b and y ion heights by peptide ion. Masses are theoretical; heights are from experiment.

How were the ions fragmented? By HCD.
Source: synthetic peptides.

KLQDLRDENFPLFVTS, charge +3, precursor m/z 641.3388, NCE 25
106.050 ... 50 [y1]
207.098 ... 466 [y2]
242.186 ... 4 [b2]
306.166 ... 33 [y3]
453.234 ... 35 [y4]
485.272 ... 27 [b4]
499.767 ... 3 [b8++]
556.788 ... 6 [b9++]
630.323 ... 113 [b10++]
663.371 ... 10 [y6]
678.849 ... 40 [b11++]
735.391 ... 531 [b12++]
808.925 ... 999 [b13++]
858.459 ... 880 [b14++]
869.484 ... 7 [b7]
908.983 ... 73 [b15++]
1259.638 ... 14 [b10]

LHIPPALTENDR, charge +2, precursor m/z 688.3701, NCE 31
175.119 ... 51 [y1]
251.150 ... 742 [b2]
290.146 ... 8 [y2]
364.234 ... 490 [b3]
404.189 ... 17 [y3]
458.230 ... 59 [y8++]
506.757 ... 319 [y9++]
533.231 ... 8 [y4]
563.299 ... 4 [y10++]
634.279 ... 17 [y5]
747.363 ... 15 [y6]
818.400 ... 30 [y7]
915.453 ... 94 [y8]
1012.506 ... 999 [y9]
1125.590 ... 157 [y10]

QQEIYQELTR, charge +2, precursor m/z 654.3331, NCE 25
175.119 ... 66 [y1]
257.124 ... 118 [b2]
276.167 ... 113 [y2]
323.680 ... 4 [y5++]
386.167 ... 62 [b3]
389.251 ... 124 [y3]
405.211 ... 42 [y6++]
461.753 ... 26 [y7++]
499.251 ... 33 [b4]
518.293 ... 222 [y4]
526.275 ... 21 [y8++]
590.304 ... 15 [y9++]
646.352 ... 411 [y5]
662.314 ... 10 [b5]
790.373 ... 5 [b6]
809.415 ... 999 [y6]
919.416 ... 5 [b7]
922.499 ... 245 [y7]
1032.500 ... 3 [b8]
1051.542 ... 347 [y8]
1133.547 ... 6 [b9]
1179.600 ... 15 [y9]

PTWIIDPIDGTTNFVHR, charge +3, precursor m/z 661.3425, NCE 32
175.119 ... 256 [y1]
199.108 ... 362 [b2]
279.661 ... 12 [y4++]
312.178 ... 257 [y2]
336.682 ... 35 [y5++]
385.187 ... 490 [b3]
387.206 ... 69 [y6++]
411.246 ... 209 [y3]
437.730 ... 53 [y7++]
466.241 ... 126 [y8++]
498.271 ... 399 [b4]
523.754 ... 102 [y9++]
558.315 ... 206 [y4]
580.296 ... 49 [y10++]
611.355 ... 189 [b5]
628.823 ... 899 [y11++]
672.358 ... 343 [y5]
686.336 ... 227 [y12++]
726.382 ... 758 [b6]
742.878 ... 163 [y13++]
773.405 ... 380 [y6]
799.420 ... 91 [y14++]
823.435 ... 99 [b7]
874.453 ... 160 [y7]
892.460 ... 97 [y15++]
931.474 ... 527 [y8]
936.519 ... 48 [b8]
1046.501 ... 999 [y9]
1051.546 ... 22 [b9]
1108.567 ... 34 [b10]
1159.585 ... 98 [y10]
1256.638 ... 313 [y11]
1371.665 ... 123 [y12]
1484.749 ... 67 [y13]

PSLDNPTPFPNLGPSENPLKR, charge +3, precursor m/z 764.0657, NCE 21
175.119 ... 61 [y1]
185.092 ... 122 [b2]
298.176 ... 99 [b3]
314.200 ... 51 [y5++]
413.203 ... 415 [b4]
470.764 ... 309 [y8++]
499.275 ... 280 [y9++]
513.351 ... 30 [y4]
527.246 ... 380 [b5]
555.817 ... 98 [y10++]
624.299 ... 50 [b6]
627.394 ... 18 [y5]
661.365 ... 464 [y12++]
725.346 ... 181 [b7]
734.899 ... 33 [y13++]
783.425 ... 466 [y14++]
833.949 ... 123 [y15++]
882.476 ... 999 [y16++]
939.497 ... 348 [y17++]
940.521 ... 372 [y8]
969.468 ... 203 [b9]
997.010 ... 149 [y18++]
997.543 ... 369 [y9]
1053.553 ... 91 [y19++]
1097.069 ... 70 [y20++]
1110.627 ... 28 [y10]
1180.563 ... 79 [b11]
1293.647 ... 40 [b12]
1350.669 ... 40 [b13]

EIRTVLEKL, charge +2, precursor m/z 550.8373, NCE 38
132.102 ... 227 [y1]
260.197 ... 264 [y2]
399.235 ... 80 [b3]
599.351 ... 354 [b5]
712.435 ... 639 [b6]
841.478 ... 999 [b7]
969.573 ... 166 [b8]

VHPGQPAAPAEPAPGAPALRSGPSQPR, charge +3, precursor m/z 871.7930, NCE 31
175.119 ... 19 [y1]
237.135 ... 987 [b2]
272.172 ... 32 [y2]
334.187 ... 23 [b3]
391.209 ... 39 [b4]
400.230 ... 6 [y3]
442.738 ... 5 [y8++]
519.267 ... 237 [b5]
583.325 ... 25 [y11++]
584.315 ... 11 [y5]
616.320 ... 7 [b6]
618.844 ... 7 [y12++]
641.337 ... 17 [y6]
647.355 ... 5 [y13++]
687.357 ... 45 [b7]
689.349 ... 4 [b15++]
695.881 ... 78 [y14++]
728.369 ... 23 [y7]
731.400 ... 13 [y15++]
758.394 ... 56 [b8]
779.926 ... 585 [y16++]
844.447 ... 57 [y17++]
879.966 ... 37 [y18++]
926.484 ... 4 [b10]
928.492 ... 999 [y19++]
964.011 ... 177 [y20++]
999.529 ... 96 [y21++]
1048.056 ... 966 [y22++]
1055.527 ... 24 [b11]
1112.085 ... 33 [y23++]
1140.596 ... 92 [y24++]
1165.644 ... 6 [y11]
1189.122 ... 800 [y25++]
1223.617 ... 6 [b13]
1390.755 ... 9 [y14]
1558.845 ... 11 [y16]

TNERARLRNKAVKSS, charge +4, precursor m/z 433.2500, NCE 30
106.050 ... 153 [y1]
193.082 ... 156 [y2]
216.098 ... 20 [b2]
310.192 ... 18 [y6++]
364.694 ... 22 [b6++]
371.207 ... 47 [b9+++]
420.245 ... 57 [y4]
437.585 ... 30 [b11+++]
462.620 ... 42 [y12+++]
470.608 ... 117 [b12+++]
499.286 ... 46 [b8++]
513.306 ... 999 [b13+++]
542.317 ... 175 [b14+++]
619.377 ... 34 [y6]
620.355 ... 24 [b10++]
655.874 ... 45 [b11++]
705.408 ... 56 [b12++]

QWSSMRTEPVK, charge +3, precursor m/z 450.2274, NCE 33
147.113 ... 596 [y1]
172.121 ... 5 [y3++]
246.181 ... 60 [y2]
315.145 ... 14 [b2]
343.234 ... 243 [y3]
365.216 ... 43 [y6++]
430.737 ... 85 [y7++]
439.203 ... 8 [b7++]
472.277 ... 7 [y4]
474.253 ... 337 [y8++]
503.724 ... 12 [b8++]
517.769 ... 999 [y9++]
552.251 ... 15 [b9++]
573.324 ... 25 [y5]
601.785 ... 69 [b10++]
610.808 ... 84 [y10++]
729.425 ... 12 [y6]
947.498 ... 14 [y8]
1006.441 ... 6 [b8]
1034.530 ... 18 [y9]

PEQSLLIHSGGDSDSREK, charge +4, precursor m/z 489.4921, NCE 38
147.113 ... 226 [y1]
227.103 ... 591 [b2]
260.148 ... 816 [y4++]
276.155 ... 47 [y2]
317.661 ... 45 [y5++]
355.161 ... 483 [b3]
361.177 ... 343 [y6++]
392.174 ... 217 [y11+++]
418.691 ... 77 [y7++]
432.257 ... 70 [y3]
442.193 ... 239 [b4]
447.202 ... 130 [y8++]
459.756 ... 23 [b8++]
467.564 ... 32 [y13+++]
475.712 ... 205 [y9++]
503.272 ... 34 [b9++]
519.228 ... 159 [y10++]
519.289 ... 999 [y4]
555.277 ... 234 [b5]
560.293 ... 24 [b11++]
587.758 ... 784 [y11++]
634.315 ... 322 [y5]
644.300 ... 163 [y12++]
668.361 ... 170 [b6]
700.842 ... 145 [y13++]
721.348 ... 334 [y6]
757.384 ... 47 [y14++]
800.900 ... 65 [y15++]
836.374 ... 74 [y7]
893.396 ... 119 [y8]
950.417 ... 318 [y9]
1037.449 ... 586 [y10]
1174.508 ... 161 [y11]
1287.592 ... 24 [y12]

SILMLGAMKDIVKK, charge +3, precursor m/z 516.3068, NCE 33
147.113 ... 189 [y1]
201.123 ... 455 [b2]
275.208 ... 147 [y2]
314.207 ... 78 [b3]
365.745 ... 6 [y6++]
374.276 ... 33 [y3]
431.265 ... 17 [y7++]
466.784 ... 25 [y8++]
473.267 ... 4 [b9++]
487.360 ... 58 [y4]
495.294 ... 193 [y9++]
551.836 ... 495 [y10++]
587.322 ... 27 [b11++]
602.387 ... 55 [y5]
617.357 ... 425 [y11++]
673.899 ... 999 [y12++]
730.482 ... 53 [y6]
861.523 ... 65 [y7]
932.560 ... 30 [y8]
945.526 ... 6 [b9]
989.581 ... 172 [y9]
1102.665 ... 127 [y10]
1233.706 ... 9 [y11]

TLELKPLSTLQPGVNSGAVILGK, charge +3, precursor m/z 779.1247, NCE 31
147.113 ... 49 [y1]
204.134 ... 161 [y2]
215.139 ... 383 [b2]
317.218 ... 148 [y3]
344.182 ... 212 [b3]
430.302 ... 88 [y4]
457.266 ... 104 [b4]
479.290 ... 8 [y10++]
492.292 ... 30 [b9++]
529.371 ... 39 [y5]
548.834 ... 21 [b10++]
556.327 ... 999 [y12++]
585.361 ... 43 [b5]
600.408 ... 22 [y6]
612.864 ... 20 [b11++]
620.356 ... 25 [y13++]
657.429 ... 106 [y7]
744.461 ... 108 [y8]
858.504 ... 257 [y9]
882.529 ... 92 [b8]
957.573 ... 54 [y10]
983.577 ... 183 [b9]
996.596 ... 11 [y20++]
1014.594 ... 104 [y11]
1061.118 ... 22 [y21++]
1096.661 ... 112 [b10]
1111.647 ... 793 [y12]
1224.720 ... 155 [b11]
1239.706 ... 17 [y13]

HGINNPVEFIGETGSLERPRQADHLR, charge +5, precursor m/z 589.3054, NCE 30
175.119 ... 64 [y1]
195.088 ... 24 [b2]
247.133 ... 5 [y6+++]
268.632 ... 37 [b5++]
288.203 ... 6 [y2]
308.172 ... 23 [b3]
317.159 ... 130 [b6++]
366.693 ... 64 [b7++]
383.551 ... 9 [y9+++]
422.215 ... 87 [b4]
425.262 ... 171 [y3]
431.214 ... 30 [b8++]
493.271 ... 5 [y12+++]
496.773 ... 25 [y8++]
512.278 ... 18 [y13+++]
536.258 ... 999 [b5]
540.289 ... 8 [y4]
545.961 ... 91 [y14+++]
574.823 ... 56 [y9++]
588.975 ... 63 [y15+++]
589.801 ... 57 [b11++]
607.982 ... 591 [y16+++]
611.326 ... 7 [y5]
633.310 ... 7 [b6]
639.345 ... 5 [y10++]
645.677 ... 300 [y17+++]
683.345 ... 8 [b19+++]
694.699 ... 403 [y18+++]
732.379 ... 264 [b7]
735.378 ... 8 [b20+++]
737.714 ... 939 [y19+++]
739.385 ... 40 [y6]
739.403 ... 40 [y12++]
767.914 ... 21 [y13++]
770.737 ... 74 [y20+++]
803.087 ... 21 [y21+++]
818.437 ... 22 [y14++]
833.415 ... 18 [b16++]
861.421 ... 99 [b8]
911.469 ... 76 [y16++]
968.011 ... 18 [y17++]
1008.490 ... 34 [b9]

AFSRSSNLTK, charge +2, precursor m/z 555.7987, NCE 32
147.113 ... 834 [y1]
219.113 ... 153 [b2]
248.160 ... 767 [y2]
361.245 ... 99 [y3]
375.680 ... 85 [b7++]
446.746 ... 76 [y8++]
462.246 ... 60 [b4]
482.746 ... 159 [b9++]
520.280 ... 87 [y9++]
549.278 ... 52 [b5]
649.352 ... 95 [y6]
750.353 ... 999 [b7]
863.437 ... 906 [b8]
892.485 ... 166 [y8]
964.485 ... 579 [b9]